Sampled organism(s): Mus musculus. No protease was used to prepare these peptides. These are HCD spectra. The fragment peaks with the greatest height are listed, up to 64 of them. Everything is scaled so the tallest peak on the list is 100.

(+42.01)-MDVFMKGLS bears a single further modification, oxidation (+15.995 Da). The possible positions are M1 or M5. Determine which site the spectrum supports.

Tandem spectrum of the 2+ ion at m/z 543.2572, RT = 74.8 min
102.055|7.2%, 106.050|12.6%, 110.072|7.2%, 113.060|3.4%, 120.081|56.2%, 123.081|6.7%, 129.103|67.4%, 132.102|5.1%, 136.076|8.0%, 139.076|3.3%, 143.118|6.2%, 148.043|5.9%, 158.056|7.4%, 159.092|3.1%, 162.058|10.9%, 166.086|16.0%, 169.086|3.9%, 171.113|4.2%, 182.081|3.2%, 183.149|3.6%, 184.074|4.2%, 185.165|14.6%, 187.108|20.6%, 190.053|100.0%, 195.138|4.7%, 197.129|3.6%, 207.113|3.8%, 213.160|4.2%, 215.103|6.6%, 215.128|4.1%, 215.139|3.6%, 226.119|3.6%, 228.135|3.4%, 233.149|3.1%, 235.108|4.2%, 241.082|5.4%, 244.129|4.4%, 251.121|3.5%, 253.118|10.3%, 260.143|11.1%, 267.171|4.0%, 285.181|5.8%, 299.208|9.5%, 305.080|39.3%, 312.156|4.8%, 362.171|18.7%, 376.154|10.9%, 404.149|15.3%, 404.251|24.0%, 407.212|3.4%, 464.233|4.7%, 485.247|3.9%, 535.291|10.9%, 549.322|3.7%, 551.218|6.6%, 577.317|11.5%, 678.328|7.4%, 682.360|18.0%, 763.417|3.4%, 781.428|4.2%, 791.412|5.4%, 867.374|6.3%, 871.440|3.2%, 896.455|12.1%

The modified site is M1, giving (+42.01)-M(+15.99)DVFMKGLS. Agreement with b1 at 190.053, b2 at 305.080 and y6 at 682.360 is found for M1 but not for M5.

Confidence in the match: 0.99
Labelled peaks: 106.050 -> y1 | 404.251 -> y4 | 535.291 -> y5 | 682.360 -> y6 | 781.428 -> y7 | 896.455 -> y8 | 190.053 -> b1 | 305.080 -> b2 | 404.149 -> b3 | 551.218 -> b4 | 867.374 -> b7 | 763.417 -> y7-H2O | 241.082 -> b2-CH4SO | 162.058 -> a1 | 376.154 -> a3 | 143.118 -> int(GL-CO) | 171.113 -> int(GL) | 187.108 -> int(DV-CO) | 215.103 -> int(DV) | 260.143 -> int(MK) | 299.208 -> int(KGL) | 362.171 -> int(DVF) | 407.212 -> int(FMK) | 464.233 -> int(FMKG) | 120.081 -> F immonium